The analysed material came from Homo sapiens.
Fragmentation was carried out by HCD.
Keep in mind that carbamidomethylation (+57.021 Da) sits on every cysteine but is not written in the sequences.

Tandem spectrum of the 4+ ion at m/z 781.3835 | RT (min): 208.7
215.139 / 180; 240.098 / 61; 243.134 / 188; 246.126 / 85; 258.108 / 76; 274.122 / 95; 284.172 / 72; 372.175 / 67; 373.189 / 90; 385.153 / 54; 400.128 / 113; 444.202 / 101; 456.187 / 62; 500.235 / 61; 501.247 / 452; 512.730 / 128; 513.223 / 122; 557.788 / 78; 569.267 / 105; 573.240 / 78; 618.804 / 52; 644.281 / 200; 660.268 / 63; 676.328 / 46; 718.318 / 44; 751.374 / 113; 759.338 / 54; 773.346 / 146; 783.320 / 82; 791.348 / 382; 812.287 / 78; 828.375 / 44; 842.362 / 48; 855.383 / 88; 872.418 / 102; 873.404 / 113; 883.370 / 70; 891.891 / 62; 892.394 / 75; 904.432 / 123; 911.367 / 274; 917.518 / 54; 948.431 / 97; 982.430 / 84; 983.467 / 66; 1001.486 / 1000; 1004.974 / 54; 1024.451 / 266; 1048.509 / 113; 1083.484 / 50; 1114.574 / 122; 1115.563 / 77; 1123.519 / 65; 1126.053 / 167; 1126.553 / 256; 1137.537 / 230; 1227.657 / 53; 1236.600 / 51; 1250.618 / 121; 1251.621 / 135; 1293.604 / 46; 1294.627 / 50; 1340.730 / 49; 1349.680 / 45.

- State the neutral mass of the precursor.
  3121.505 Da = 4 × (m/z − 1.00728).

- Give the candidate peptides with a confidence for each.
  LEEQCLVPDSSHCQVLLLPLFAECHK
How sure: 99%

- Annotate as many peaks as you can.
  {"284.172": "y2", "444.202": "y3", "573.240": "y4", "644.281": "y5", "791.348": "y6", "904.432": "y7", "1001.486": "y8", "501.247": "y8++", "1114.574": "y9", "557.788": "y9++", "1227.657": "y10", "1340.730": "y11", "1126.053": "y19++", "243.134": "b2", "372.175": "b3", "500.235": "b4", "660.268": "b5", "773.346": "b6", "872.418": "b7", "842.362": "b14++", "891.891": "b15++", "948.431": "b16++", "1004.974": "b17++", "983.467": "y8-H2O", "855.383": "b7-NH3", "883.370": "b15-NH3++", "215.139": "a2", "240.098": "internal EQ-H2O", "246.126": "internal CL-CO", "258.108": "internal EQ", "274.122": "internal CL", "373.189": "internal CLV", "718.318": "internal PLFAEC", "892.394": "b15++ 13C", "1126.553": "y19++ 13C"}

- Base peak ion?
  The peak at m/z 1001.486 comes from y8, that is, the last 8 residues (PLFAECHK), charge 1+.

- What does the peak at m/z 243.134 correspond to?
  The peak at m/z 243.134 is assigned to b2, which represents the first 2 residues (LE), charge 1+.

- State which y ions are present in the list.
  y2, y3, y4, y5, y6, y7, y8, y9, y10, y11 and y19.

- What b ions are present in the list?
  b2, b3, b4, b5, b6, b7, b14, b15, b16 and b17.